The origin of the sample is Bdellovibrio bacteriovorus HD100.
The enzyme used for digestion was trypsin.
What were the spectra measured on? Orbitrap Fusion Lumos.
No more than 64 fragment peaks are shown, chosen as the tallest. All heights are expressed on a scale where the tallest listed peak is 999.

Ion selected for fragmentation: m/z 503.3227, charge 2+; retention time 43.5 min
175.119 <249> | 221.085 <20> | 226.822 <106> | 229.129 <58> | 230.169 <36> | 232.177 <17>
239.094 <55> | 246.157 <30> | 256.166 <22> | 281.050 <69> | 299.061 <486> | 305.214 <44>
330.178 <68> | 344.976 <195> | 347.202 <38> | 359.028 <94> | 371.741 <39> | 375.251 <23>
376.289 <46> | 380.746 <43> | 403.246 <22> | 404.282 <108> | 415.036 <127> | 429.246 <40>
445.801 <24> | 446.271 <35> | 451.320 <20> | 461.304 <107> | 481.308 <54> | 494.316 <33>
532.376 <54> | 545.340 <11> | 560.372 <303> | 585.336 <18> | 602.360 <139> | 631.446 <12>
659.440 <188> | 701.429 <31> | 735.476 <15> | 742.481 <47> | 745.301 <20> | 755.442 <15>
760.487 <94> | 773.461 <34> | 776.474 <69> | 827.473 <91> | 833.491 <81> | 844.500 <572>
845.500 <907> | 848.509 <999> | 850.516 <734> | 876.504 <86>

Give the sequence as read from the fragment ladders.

The precursor appears at m/z 503.3227 with charge 2+; its neutral mass is 1004.631 Da.

Stepping through the y ions from the C-terminus, beginning from water plus a proton (19.018):
y1 175.119: +156.101 = R
y2 246.157: +71.038 = A
y3 347.202: +101.045 = T
y4 446.271: +99.069 = V
y5 545.340: +99.069 = V
y6 602.360: +57.020 = G
Taking the last y ion from MH+ leaves 403.28 = V with the terminal +304.21

Stepping through the b ions from the N-terminus, beginning from a proton (1.007):
b1 404.282: +403.275 = V with the terminal +304.21
b2 461.304: +57.022 = G
b3 560.372: +99.068 = V
b4 659.440: +99.068 = V
b5 760.487: +101.047 = T
From: last b ion; to: whole peptide (MH+ - H2O); difference: 227.14 = a gap consistent with A + R, or L/I + N, or Q + V

The peptide assignment is (tmtpro)-VGVVTAR, for which the calculated mass is 1004.630 Da.

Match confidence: almost certain
Marked peaks: 560.37 -> b3, 175.12 -> y1, 659.44 -> b4, 602.36 -> y6, 404.28 -> b1, 461.30 -> b2, 760.49 -> b5, 330.18 -> y3-NH3, 229.13 -> y2-NH3, 532.38 -> a3, 742.48 -> b5-H2O, 376.29 -> a1, 305.21 -> cleaved tag, 429.25 -> y4-NH3, 347.20 -> y3, 446.27 -> y4, 494.32 -> precursor-H2O^2+, 246.16 -> y2, 256.17 -> GVV internal, 585.34 -> y6-NH3, 631.45 -> a4, 545.34 -> y5